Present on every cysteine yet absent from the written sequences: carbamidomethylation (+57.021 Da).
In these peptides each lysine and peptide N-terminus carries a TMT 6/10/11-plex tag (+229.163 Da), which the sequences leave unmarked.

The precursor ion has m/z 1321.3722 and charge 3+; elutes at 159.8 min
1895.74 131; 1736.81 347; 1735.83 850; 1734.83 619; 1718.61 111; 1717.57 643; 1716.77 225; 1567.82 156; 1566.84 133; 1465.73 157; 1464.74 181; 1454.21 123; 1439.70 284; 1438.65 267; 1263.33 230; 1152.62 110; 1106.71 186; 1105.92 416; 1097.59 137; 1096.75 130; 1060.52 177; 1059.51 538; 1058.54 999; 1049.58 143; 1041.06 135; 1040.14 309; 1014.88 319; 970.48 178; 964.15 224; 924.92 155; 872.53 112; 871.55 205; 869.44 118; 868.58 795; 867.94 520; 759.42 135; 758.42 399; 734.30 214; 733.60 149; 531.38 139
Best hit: FMPEPNLPPLVLYDATSLPAGADPQQVINIDQIR (prob. 90%)
Modified residues: only the fixed ones
Elemental formula: C177[13C]4H286N43[15N]O53S
Monoisotopic mass: 3961.0862 Da
Precursor mass error: +2.2 ppm
Stretches of unproven order: F1-E4, P5-L7, P8-V11, L12-A15, T16-S17, P19-A20, G21-A22, D23-Q26, N29-I30, D31-R34
Peak labels:
1058.54 → b7
1734.83 → y16
1059.51 → b7 isotope
867.94 → y16++
758.42 → y6
1439.70 → y12 isotope
1438.65 → y12
1716.77 → y16-H2O or b30++
964.15 → b15++
734.30 → b4
871.55 → y7
1464.74 → b11
970.48 → y8
1465.73 → b11 isotope
1567.82 → y14 isotope
924.92 → y17++
531.38 → y4
759.42 → y6 isotope
1566.84 → y14
872.53 → y7 isotope

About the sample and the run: Species of origin: Homo sapiens. Conditions of this sample: fraction: 17. Digestion enzyme: trypsin. Instrument used: Orbitrap Fusion Lumos. Fragmentation used: CID. Fragment m/z values are accurate only to about 0.5.